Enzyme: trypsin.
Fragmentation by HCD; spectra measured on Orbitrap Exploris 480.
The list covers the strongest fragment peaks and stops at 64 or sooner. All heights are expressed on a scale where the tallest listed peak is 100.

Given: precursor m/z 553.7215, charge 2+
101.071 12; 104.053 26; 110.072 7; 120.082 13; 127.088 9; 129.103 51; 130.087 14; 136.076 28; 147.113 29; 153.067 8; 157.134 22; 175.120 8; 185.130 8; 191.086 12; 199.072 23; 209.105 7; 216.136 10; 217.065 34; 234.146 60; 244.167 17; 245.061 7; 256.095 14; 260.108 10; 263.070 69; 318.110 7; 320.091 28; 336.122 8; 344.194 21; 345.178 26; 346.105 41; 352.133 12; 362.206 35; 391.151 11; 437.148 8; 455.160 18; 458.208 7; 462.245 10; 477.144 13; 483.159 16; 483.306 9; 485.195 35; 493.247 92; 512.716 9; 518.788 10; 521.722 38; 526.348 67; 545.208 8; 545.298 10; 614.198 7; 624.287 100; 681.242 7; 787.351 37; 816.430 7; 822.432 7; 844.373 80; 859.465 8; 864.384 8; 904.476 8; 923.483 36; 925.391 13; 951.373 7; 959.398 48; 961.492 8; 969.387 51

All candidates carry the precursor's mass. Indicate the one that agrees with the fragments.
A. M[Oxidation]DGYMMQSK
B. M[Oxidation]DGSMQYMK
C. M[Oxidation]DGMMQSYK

Select A (M[Oxidation]DGYMMQSK). The counts of b and y ions that match are 12 for A, 6 for B and 6 for C.

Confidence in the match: 99%
Marked peaks:
101.071  Imm-Q
104.053  Imm-M
129.103  y1-18
130.087  y1-17
136.076  Imm-Y
147.113  y1
199.072  b2-64
216.136  y2-18
234.146  y2
245.061  b2-18
256.095  b3-64
260.108  MQ internal
263.070  b2
320.091  b3
336.122  DGY internal
344.194  y3-18
345.178  y3-17
352.133  GYM internal
362.206  y3
391.151  MMQ internal
455.160  a4
483.159  b4
493.247  y4
521.722  prec-64^2
545.208  prec-17^2
614.198  b5
624.287  y5
681.242  b6-64
787.351  y6
844.373  y7
959.398  y8